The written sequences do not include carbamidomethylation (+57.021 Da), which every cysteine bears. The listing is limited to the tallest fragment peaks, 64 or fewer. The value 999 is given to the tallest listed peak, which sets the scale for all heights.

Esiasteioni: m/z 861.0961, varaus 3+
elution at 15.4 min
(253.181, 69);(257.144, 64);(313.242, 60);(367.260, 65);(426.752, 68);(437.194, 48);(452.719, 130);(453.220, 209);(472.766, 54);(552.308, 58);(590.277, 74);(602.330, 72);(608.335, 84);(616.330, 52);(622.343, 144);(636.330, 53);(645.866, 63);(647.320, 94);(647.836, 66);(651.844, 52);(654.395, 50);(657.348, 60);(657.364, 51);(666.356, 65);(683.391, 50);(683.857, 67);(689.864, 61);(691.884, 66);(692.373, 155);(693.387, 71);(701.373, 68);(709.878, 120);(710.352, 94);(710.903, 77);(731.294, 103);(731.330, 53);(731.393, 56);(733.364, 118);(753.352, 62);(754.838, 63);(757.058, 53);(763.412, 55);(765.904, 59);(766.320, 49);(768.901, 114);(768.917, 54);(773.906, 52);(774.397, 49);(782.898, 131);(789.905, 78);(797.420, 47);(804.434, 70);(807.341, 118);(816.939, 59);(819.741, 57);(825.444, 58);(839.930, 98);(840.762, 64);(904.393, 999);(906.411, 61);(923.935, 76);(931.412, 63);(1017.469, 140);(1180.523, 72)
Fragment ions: 647.320 [y5], 807.341 [y6], 904.393 [y7], 1017.469 [y8], 1180.523 [y9], 654.395 [b6], 622.343 [b11++], 701.373 [b13++], 782.898 [b14++], 657.348 [b12-NH3++], 692.373 [b13-H2O++], 773.906 [b14-H2O++], 774.397 [b14-NH3++]
Leading candidate: LRDGLVGAQFWSAYIPCQTQDR
Certainty: very likely, 90%
Other contenders: none found
Modified residues: only the fixed ones
Molecular formula: C114H173N33O34S
Monoisotopic mass: 2580.2543 Da
Error: +4.7 ppm
Intensity explained: 37%
Order not shown by the fragments: L1-V6, G7-W11, S12-A13, Q18-R22

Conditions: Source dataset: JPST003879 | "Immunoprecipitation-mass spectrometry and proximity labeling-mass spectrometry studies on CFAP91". Source species: Mus musculus. Sample conditions: method: nanoLC-MS/MS, timsTOF Pro. The protease used was trypsin.